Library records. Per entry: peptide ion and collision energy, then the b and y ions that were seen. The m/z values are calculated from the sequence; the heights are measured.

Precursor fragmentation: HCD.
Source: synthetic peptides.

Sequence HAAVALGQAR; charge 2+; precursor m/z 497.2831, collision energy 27
175.119[33] <y1+>;
209.103[813] <b2+>;
246.156[5] <y2+>;
280.140[170] <b3+>;
374.215[7] <y3+>;
379.209[169] <b4+>;
431.236[100] <y4+>;
450.246[70] <b5+>;
544.320[108] <y5+>;
563.330[60] <b6+>;
615.357[345] <y6+>;
620.352[6] <b7+>;
714.426[286] <y7+>;
748.410[13] <b8+>;
785.463[1000] <y8+>;
819.447[14] <b9+>;
856.500[484] <y9+>

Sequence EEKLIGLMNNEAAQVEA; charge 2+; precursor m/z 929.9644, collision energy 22
219.098[97] <y2+>;
318.166[300] <y3+>;
387.187[60] <b3+>;
446.225[204] <y4+>;
500.271[131] <b4+>;
517.262[121] <y5+>;
588.299[61] <y6+>;
613.356[419] <b5+>;
670.377[65] <b6+>;
671.837[12] <b12++>;
707.356[44] <b13++>;
717.341[30] <y7+>;
771.385[441] <b14++>;
783.461[302] <b7+>;
800.922[44] <y15++>;
820.919[1000] <b15++>;
831.384[51] <y8+>;
885.441[781] <b16++>;
914.502[152] <b8+>;
945.427[136] <y9+>;
1076.468[225] <y10+>;
1142.587[18] <b10+>;
1189.552[47] <y11+>;
1246.573[290] <y12+>;
1271.630[91] <b11+>;
1342.667[116] <b12+>;
1359.657[55] <y13+>;
1413.704[176] <b13+>;
1472.741[17] <y14+>;
1541.763[130] <b14+>;
1640.831[45] <b15+>

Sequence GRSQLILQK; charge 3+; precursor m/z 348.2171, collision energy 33
147.113[287] <y1+>;
194.631[13] <y3++>;
214.130[134] <b2+>;
215.114[10] <b4++>;
275.171[240] <y2+>;
301.162[224] <b3+>;
388.255[486] <y3+>;
429.220[1000] <b4+>;
501.340[178] <y4+>;
542.305[436] <b5+>;
614.424[14] <y5+>;
655.389[28] <b6+>

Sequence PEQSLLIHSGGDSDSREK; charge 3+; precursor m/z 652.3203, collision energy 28
147.113[78] <y1+>;
227.103[536] <b2+>;
355.161[255] <b3+>;
442.193[72] <b4+>;
459.756[218] <b8++>;
503.272[162] <b9++>;
555.277[76] <b5+>;
587.758[360] <y11++>;
617.807[127] <b12++>;
634.315[50] <y5+>;
644.300[234] <y12++>;
668.361[160] <b6+>;
700.842[269] <y13++>;
718.836[129] <b14++>;
721.348[150] <y6+>;
757.384[169] <y14++>;
781.445[99] <b7+>;
800.900[549] <y15++>;
864.929[1000] <y16++>;
893.396[72] <y8+>;
929.451[530] <y17++>;
950.417[208] <y9+>;
1037.449[366] <y10+>;
1174.508[114] <y11+>

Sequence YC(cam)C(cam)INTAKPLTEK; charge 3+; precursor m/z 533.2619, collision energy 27
147.113[161] <y1+>;
276.155[17] <y2+>;
324.101[220] <b2+>;
358.221[16] <y6++>;
377.203[23] <y3+>;
484.132[26] <b3+>;
501.285[142] <y9++>;
557.827[173] <y10++>;
587.340[260] <y5+>;
637.842[1000] <y11++>;
715.435[79] <y6+>;
717.858[751] <y12++>;
786.472[56] <y7+>;
887.520[22] <y8+>;
1001.563[106] <y9+>

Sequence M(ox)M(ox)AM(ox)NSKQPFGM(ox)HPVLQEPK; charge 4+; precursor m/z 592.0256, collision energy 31
147.113[209] <y1+>;
187.108[26] <y3++>;
244.166[1000] <y2+>;
295.078[178] <b2+>;
366.115[56] <b3+>;
373.208[113] <y3+>;
405.740[379] <y7++>;
465.908[179] <y12+++>;
474.269[61] <y8++>;
485.693[68] <b8++>;
501.267[95] <y4+>;
513.151[63] <b4+>;
551.292[26] <y14+++>;
576.298[291] <y10++>;
614.351[290] <y5+>;
618.317[97] <y16+++>;
622.279[40] <b16+++>;
627.194[51] <b5+>;
649.832[193] <y11++>;
691.008[126] <y18+++>;
698.358[704] <y12++>;
713.419[110] <y6+>;
714.226[42] <b6+>;
810.472[574] <y7+>;
947.531[66] <y8+>;
1151.588[45] <y10+>

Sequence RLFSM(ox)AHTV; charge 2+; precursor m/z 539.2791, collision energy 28
110.071[270] <imm. H>;
118.086[19] <y1+>;
219.134[268] <y2+>;
270.192[14] <b2+>;
356.193[110] <y3+>;
417.261[25] <b3+>;
427.230[44] <y4+>;
430.216[942] <b7++>;
480.740[1000] <b8++>;
651.328[106] <b5+>;
661.297[18] <y6+>;
722.365[448] <b6+>;
859.424[237] <b7+>

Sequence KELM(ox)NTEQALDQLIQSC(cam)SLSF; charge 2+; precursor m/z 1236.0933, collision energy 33
166.086[151] <y1+>;
253.118[623] <y2+>;
258.145[77] <b2+>;
366.202[139] <y3+>;
371.229[204] <b3+>;
453.234[161] <y4+>;
518.264[220] <b4+>;
587.792[302] <b10++>;
613.265[224] <y5+>;
632.307[198] <b5+>;
645.306[512] <b11++>;
709.335[829] <b12++>;
733.355[266] <b6+>;
765.877[1000] <b13++>;
822.419[185] <b14++>;
828.356[441] <y7+>;
862.398[438] <b7+>;
929.964[145] <b16++>;
941.440[101] <y8+>;
990.456[490] <b8+>;
1061.493[616] <b9+>;
1174.577[580] <b10+>;
1289.604[344] <b11+>;
1417.663[168] <b12+>;
1530.747[156] <b13+>;
1643.831[100] <b14+>

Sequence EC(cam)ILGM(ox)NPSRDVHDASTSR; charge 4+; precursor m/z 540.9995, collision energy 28
175.119[22] <y1+>;
290.081[139] <b2+>;
387.180[132] <y7++>;
403.165[39] <b3+>;
436.715[284] <y8++>;
443.216[20] <y12+++>;
450.231[41] <y4+>;
481.231[23] <y13+++>;
494.228[5] <y9++>;
509.234[25] <b13+++>;
516.249[8] <b4+>;
521.268[118] <y5+>;
530.243[53] <y14+++>;
549.250[1000] <y15+++>;
586.944[890] <y16+++>;
624.639[437] <y17+++>;
636.295[219] <y6+>;
664.321[157] <y12++>;
677.983[9] <y18+++>;
721.343[76] <y13++>;
773.354[43] <y7+>;
794.860[12] <y14++>;
823.371[135] <y15++>;
879.913[43] <y16++>

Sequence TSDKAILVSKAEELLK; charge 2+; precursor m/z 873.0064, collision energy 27
147.113[225] <y1+>;
260.197[197] <y2+>;
373.281[189] <y3+>;
432.209[253] <b4+>;
502.324[137] <y4+>;
503.246[506] <b5+>;
616.330[703] <b6+>;
702.403[190] <y6+>;
721.453[480] <y13++>;
729.414[554] <b7+>;
743.412[324] <b14++>;
778.967[201] <y14++>;
799.954[464] <b15++>;
828.483[741] <b8+>;
830.498[135] <y7+>;
917.530[628] <y8+>;
1016.599[607] <y9+>;
1043.609[129] <b10+>;
1129.683[1000] <y10+>;
1242.767[491] <y11+>;
1313.804[400] <y12+>;
1372.732[113] <b13+>;
1485.816[167] <b14+>

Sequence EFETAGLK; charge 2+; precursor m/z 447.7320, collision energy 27
147.113[247] <y1+>;
194.631[2] <y4++>;
245.155[11] <y5++>;
260.197[88] <y2+>;
277.118[63] <b2+>;
309.676[15] <y6++>;
317.218[558] <y3+>;
383.211[65] <y7++>;
388.255[589] <y4+>;
406.161[5] <b3+>;
489.303[1000] <y5+>;
618.346[833] <y6+>;
765.414[64] <y7+>

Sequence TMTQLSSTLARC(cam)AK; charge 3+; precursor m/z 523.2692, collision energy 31
147.113[109] <y1+>;
218.150[14] <y2+>;
233.095[198] <b2+>;
303.163[5] <y5++>;
334.143[28] <b3+>;
359.705[11] <y6++>;
378.181[14] <y3+>;
410.229[27] <y7++>;
453.745[48] <y8++>;
462.202[5] <b4+>;
497.261[311] <y9++>;
534.282[31] <y4+>;
553.803[425] <y10++>;
595.814[7] <b11++>;
605.319[81] <y5+>;
617.832[191] <y11++>;
662.318[6] <b6+>;
668.356[1000] <y12++>;
675.829[7] <b12++>;
711.347[6] <b13++>;
718.403[51] <y6+>;
733.876[59] <y13++>;
819.451[44] <y7+>;
906.483[61] <y8+>;
993.515[154] <y9+>;
1106.599[106] <y10+>;
1190.620[8] <b11+>